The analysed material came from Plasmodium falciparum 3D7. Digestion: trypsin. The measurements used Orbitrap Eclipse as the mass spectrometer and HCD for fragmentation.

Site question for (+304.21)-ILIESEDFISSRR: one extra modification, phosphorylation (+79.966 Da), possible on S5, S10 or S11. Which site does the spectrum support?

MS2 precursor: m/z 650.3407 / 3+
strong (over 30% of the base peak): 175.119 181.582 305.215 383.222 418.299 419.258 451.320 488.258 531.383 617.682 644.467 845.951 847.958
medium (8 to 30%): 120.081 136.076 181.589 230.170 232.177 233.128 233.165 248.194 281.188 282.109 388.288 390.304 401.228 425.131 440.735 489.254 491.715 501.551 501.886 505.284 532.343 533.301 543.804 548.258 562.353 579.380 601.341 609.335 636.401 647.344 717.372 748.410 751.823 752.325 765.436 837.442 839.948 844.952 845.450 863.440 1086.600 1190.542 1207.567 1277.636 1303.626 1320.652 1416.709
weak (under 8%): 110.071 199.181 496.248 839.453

The site that agrees with y6++ at 383.222, y4 at 505.284 and y6 at 765.436 is S5 and not S10. Putting the modification on S5 matches y6++ at 383.222, y4 at 505.284 and y6 at 765.436; putting it on S11 does not. The answer is S5, corresponding to (+304.21)-ILIES(+79.97)EDFISSRR.

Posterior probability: 99%
Interpreted peaks: 120.081 is imm F, 175.119 is y1, 305.215 is tag ion, 383.222 is y6++, 390.304 is a1, 401.228 is y3-NH3, 418.299 is b1, 440.735 is y7++, 488.258 is y4-NH3, 496.248 is y8-H2O++, 505.284 is y4, 531.383 is b2, 601.341 is y5-NH3, 617.682 is precursor-H3PO4+++, 644.467 is b3, 717.372 is y12-H3PO4++, 748.410 is y6-NH3, 765.436 is y6, 863.440 is y7-NH3, 1086.600 is b7-H3PO4, 1207.567 is y10-H3PO4, 1320.652 is y11-H3PO4